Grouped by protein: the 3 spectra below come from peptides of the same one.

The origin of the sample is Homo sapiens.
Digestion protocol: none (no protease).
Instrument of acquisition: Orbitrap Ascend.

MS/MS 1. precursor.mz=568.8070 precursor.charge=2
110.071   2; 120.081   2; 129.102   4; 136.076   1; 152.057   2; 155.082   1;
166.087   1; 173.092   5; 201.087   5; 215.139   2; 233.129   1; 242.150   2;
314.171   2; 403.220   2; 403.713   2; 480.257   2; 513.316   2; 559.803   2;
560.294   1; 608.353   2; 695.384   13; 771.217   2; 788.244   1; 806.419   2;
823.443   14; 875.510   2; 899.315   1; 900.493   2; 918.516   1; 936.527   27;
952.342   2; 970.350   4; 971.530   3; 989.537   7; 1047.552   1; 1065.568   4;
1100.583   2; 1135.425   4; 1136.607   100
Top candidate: AELQSKRASF
Certainty: confident
Not ruled out: none
Peaks accounted for:
y1	166.087
y4	480.257
y5	608.353
y6	695.384
y7	823.443
y8	936.527
y9	1065.568
b2	201.087
b3	314.171
b9	971.530
y7-NH3	806.419
y7-H2O^2	403.220
y7-NH3^2	403.713
y8-H2O	918.516
y9-H2O	1047.552
a2	173.092
parent-H2O^2	559.803
parent-NH3^2	560.294
parent	1136.607
imm. F	120.081

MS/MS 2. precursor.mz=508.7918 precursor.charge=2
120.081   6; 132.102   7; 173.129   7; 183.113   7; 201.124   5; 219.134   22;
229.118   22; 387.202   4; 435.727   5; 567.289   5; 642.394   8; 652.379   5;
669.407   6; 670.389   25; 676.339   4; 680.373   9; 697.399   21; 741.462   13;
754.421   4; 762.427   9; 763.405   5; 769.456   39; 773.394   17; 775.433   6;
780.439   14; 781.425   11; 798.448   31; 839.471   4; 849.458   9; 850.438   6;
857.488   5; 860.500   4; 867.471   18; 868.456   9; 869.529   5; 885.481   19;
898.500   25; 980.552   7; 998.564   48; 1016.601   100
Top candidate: QLREGLTSI
Certainty: confident
Not ruled out: none
Peaks accounted for:
y1	132.102
y2	219.134
y7	775.433
b6	697.399
b7	798.448
b8	885.481
y2-H2O	201.124
b5-NH3	567.289
b6-NH3	680.373
b7-H2O	780.439
b7-NH3	781.425
b8-H2O	867.471
b8-NH3	868.456
a6	669.407
a8	857.488

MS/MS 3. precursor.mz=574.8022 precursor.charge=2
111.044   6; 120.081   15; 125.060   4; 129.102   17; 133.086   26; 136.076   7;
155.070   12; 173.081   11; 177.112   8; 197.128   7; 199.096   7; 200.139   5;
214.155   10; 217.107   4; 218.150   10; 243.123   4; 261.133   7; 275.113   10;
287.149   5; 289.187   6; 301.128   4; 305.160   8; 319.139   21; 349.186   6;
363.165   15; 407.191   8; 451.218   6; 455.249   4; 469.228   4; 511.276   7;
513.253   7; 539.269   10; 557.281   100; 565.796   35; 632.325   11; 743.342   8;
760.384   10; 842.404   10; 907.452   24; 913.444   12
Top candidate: QLFQDEVAKA
Certainty: confident
Not ruled out: none
Peaks accounted for:
y2	218.150
y3	289.187
y6	632.325
y7	760.384
y8	907.452
y2-H2O	200.139
b6-H2O	743.342
b7-H2O	842.404
b8-H2O	913.444
a2	214.155
parent-H2O^2	565.796
imm. F	120.081

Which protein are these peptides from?
Plectin (PLEC, Q15149).